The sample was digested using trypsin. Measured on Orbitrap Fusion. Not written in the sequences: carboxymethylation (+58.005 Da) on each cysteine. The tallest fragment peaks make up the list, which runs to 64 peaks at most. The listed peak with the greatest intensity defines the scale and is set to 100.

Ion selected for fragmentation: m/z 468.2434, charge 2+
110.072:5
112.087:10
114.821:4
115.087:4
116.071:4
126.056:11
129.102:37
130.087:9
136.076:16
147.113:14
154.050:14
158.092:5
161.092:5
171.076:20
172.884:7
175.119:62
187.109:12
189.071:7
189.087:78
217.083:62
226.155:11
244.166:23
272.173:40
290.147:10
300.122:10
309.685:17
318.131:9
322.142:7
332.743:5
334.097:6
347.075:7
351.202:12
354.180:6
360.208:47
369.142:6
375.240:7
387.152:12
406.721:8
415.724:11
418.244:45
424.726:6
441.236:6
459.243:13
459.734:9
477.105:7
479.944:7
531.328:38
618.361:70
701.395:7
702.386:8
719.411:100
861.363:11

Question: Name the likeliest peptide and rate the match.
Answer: SETSIKDR
Probability: 99%

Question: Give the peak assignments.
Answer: 112.087 -> R-NH3 immonium, 158.092 -> y1-NH3, 175.119 -> y1, 189.087 -> a2, 217.083 -> b2, 290.147 -> y2, 300.122 -> b3-H2O, 309.685 -> y5++, 318.131 -> b3, 351.202 -> y6-H2O++, 360.208 -> y6++, 387.152 -> b4-H2O, 415.724 -> y7-H2O++, 418.244 -> y3, 424.726 -> y7++, 459.243 -> p-H2O++, 459.734 -> p-NH3++, 531.328 -> y4, 618.361 -> y5, 701.395 -> y6-H2O, 702.386 -> y6-NH3, 719.411 -> y6

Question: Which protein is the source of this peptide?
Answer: LIM domain and actin-binding protein 1 (LIMA1, Q9UHB6), residues 263 to 270.